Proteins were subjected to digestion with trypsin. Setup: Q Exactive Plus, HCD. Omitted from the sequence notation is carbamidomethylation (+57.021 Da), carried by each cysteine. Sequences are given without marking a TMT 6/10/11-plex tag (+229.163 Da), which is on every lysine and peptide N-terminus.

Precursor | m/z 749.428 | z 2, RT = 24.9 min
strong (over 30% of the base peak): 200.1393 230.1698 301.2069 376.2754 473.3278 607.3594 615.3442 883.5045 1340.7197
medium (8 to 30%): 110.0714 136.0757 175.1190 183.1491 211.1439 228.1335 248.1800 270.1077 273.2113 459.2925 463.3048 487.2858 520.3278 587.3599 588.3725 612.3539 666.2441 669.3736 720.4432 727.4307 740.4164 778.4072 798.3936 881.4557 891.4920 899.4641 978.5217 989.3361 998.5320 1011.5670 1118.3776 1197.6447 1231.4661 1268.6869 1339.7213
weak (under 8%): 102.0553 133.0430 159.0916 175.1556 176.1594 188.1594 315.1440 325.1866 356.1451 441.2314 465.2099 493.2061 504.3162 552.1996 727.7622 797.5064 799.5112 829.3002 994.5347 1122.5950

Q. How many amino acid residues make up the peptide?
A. 9 residues.

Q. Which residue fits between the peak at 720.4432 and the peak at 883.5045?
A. The residue matching the gap of 163.0613 is tyrosine (Y), residue mass 163.0633.

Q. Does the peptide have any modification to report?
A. No.

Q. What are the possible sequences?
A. {"AWQYLSGSK": "confident"}

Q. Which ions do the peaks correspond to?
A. {"136.0757": "imm Y", "159.0916": "imm W", "230.1698": "cleaved tag", "273.2113": "a1", "301.2069": "b1", "315.1440": "int. WQ", "376.2754": "y1", "459.2925": "a2", "463.3048": "y2", "487.2858": "b2", "520.3278": "y3", "607.3594": "y4", "615.3442": "b3", "720.4432": "y5", "740.4164": "prec-H2O^2", "778.4072": "b4", "883.5045": "y6", "891.4920": "b5", "978.5217": "b6", "994.5347": "y7-NH3", "1011.5670": "y7", "1197.6447": "y8"}

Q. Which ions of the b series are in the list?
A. b1, b2, b3, b4, b5 and b6.

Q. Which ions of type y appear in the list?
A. y1, y2, y3, y4, y5, y6, y7 and y8.

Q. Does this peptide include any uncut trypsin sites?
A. None were missed.